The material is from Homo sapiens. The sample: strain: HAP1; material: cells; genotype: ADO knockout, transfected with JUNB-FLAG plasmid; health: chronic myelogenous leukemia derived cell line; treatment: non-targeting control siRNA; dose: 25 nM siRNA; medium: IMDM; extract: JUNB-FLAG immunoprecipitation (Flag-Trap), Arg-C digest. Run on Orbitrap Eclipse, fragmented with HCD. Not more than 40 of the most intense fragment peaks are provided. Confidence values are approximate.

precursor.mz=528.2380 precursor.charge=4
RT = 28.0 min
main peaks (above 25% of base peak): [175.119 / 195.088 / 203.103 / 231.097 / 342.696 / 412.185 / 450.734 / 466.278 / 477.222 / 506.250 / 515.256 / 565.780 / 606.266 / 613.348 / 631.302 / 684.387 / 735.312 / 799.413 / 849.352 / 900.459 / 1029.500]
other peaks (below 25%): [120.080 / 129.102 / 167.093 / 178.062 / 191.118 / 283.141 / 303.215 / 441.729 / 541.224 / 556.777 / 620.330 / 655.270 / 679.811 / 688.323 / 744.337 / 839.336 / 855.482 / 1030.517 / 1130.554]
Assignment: GHPAGGEENMTETDAFYKR
Posterior probability: 0.99
Modifications: none
Monoisotopic mass: 2108.9222 Da
Matched intensity: 90%
Backbone bonds with an ion: 14 of 18
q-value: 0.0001
Protein: Caspase-6 (CASP6, P55212)
Position in protein: 10-28
Organism: Homo sapiens
Precursor neutral mass: 2108.923 Da
Residues the ladder does not order: G1-H2, P3-G6
Assigned peaks:
- y9++, 565.780
- y7, 900.459
- b2, 195.088
- y8++, 515.256
- b7, 606.266
- b9, 849.352
- y7++, 450.734
- y5, 684.387
- y8-H2O++, 506.250
- b8, 735.312
- y6, 799.413
- internal TE-CO, 203.103
- y3, 466.278
- y4, 613.348
- y1, 175.119
- y5++, 342.696
- b6, 477.222
- y10++, 631.302
- internal TE, 231.097
- internal PAGGE, 412.185
- y8, 1029.500
- y9, 1130.554
- y9-H2O++, 556.777
- imm F, 120.080
- y12-NH3++, 744.337
- y2, 303.215
- a2, 167.093
- y11++, 688.323
- b11++, 541.224
- y11-NH3++, 679.811
- internal PAGG, 283.141
- y7-H2O++, 441.729